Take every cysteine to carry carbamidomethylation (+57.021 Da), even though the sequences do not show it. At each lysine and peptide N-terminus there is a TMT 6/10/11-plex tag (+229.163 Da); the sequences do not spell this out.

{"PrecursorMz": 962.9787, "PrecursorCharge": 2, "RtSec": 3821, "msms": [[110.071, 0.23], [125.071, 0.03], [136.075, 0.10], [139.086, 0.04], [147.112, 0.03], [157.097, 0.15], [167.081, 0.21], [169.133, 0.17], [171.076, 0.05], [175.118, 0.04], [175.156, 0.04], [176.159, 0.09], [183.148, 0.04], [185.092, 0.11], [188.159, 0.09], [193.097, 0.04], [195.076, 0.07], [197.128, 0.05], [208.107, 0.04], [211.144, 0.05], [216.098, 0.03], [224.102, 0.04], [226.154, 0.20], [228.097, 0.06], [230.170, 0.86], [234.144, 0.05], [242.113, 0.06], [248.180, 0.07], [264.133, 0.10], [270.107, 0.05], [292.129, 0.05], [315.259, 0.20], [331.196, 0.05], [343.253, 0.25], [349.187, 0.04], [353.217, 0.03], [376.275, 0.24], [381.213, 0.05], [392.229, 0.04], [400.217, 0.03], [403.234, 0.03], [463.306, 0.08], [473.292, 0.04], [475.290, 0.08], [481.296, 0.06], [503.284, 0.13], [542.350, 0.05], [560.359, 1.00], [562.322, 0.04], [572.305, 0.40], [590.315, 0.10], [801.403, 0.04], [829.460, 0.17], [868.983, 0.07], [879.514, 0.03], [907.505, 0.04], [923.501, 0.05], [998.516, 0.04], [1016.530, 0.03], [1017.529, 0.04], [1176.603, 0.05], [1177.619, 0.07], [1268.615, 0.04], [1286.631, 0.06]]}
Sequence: LCS[+79.9663]PLSEPGDPSK, 0.60 / LCSPLS[+79.9663]EPGDPSK, 0.40
The peaks do not settle the modification site.
Protein's organism: Homo sapiens
Marked peaks (top candidate): 560.359 (y3), 230.170 (tag ion), 572.305 (b3-H3PO4), 343.253 (b1), 376.275 (y1), 315.259 (a1), 829.460 (y6), 503.284 (b2), 463.306 (y2), 475.290 (a2), 270.107 (PGD internal), 542.350 (y3-H2O), 998.516 (b7-H3PO4)

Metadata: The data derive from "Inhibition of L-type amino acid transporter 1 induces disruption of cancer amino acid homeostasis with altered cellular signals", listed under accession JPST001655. Biological source: Homo sapiens. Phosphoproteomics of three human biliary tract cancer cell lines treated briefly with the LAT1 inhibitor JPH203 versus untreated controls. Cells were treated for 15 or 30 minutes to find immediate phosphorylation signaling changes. Experimental condition: material: biliary tract cancer cells; strain: KKU-213; time: 30 min; extract: Fe(III)-IMAC phosphopeptide enrichment. Digestion enzyme: trypsin. Instrument: Q Exactive.